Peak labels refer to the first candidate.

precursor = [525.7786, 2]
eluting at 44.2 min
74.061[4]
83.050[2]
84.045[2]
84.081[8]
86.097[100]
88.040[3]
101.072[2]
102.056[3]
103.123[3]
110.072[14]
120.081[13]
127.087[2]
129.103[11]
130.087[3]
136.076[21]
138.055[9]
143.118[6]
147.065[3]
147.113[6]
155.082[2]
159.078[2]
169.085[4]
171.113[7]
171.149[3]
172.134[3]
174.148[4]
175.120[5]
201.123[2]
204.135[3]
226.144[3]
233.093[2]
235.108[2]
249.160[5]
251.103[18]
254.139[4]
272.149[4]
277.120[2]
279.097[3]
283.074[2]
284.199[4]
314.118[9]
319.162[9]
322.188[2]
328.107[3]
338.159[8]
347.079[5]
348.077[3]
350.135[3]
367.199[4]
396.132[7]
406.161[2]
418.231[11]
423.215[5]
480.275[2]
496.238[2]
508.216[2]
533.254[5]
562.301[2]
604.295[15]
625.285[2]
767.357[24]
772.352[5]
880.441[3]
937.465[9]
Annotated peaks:
y1 147.113
y3 319.162
y4 418.231
y5 533.254
y6 604.295
y7 767.357
y8 880.441
y9 937.465
b2 171.113
b3 284.199
y1-H2O 129.103
y1-NH3 130.087
a2 143.118
int. YA 235.108
int. YAD 350.135
imm. K-NH3 84.081
imm. L/I 86.097
imm. D 88.040
imm. Y 136.076
ID: LGIYADVGN[+0.9840]K (prob. 0.98)
PTMs: deamidation on N9; Elemental formula: C47H75N11O16; Calculated mass: 1049.5393 Da; Share of listed intensity explained: 56%; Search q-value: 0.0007; Precursor neutral mass: 1049.543 Da

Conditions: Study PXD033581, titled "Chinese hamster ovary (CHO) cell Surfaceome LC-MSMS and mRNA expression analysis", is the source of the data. Source organism: Cricetulus griseus. Conditions of this sample: strain: CHO cells; material: cells; extract: cell surface capture N-glycopeptides (biotin hydrazide, streptavidin, PNGaseF release). For digestion, trypsin was used. Note that the instrument was Q Exactive HF-X.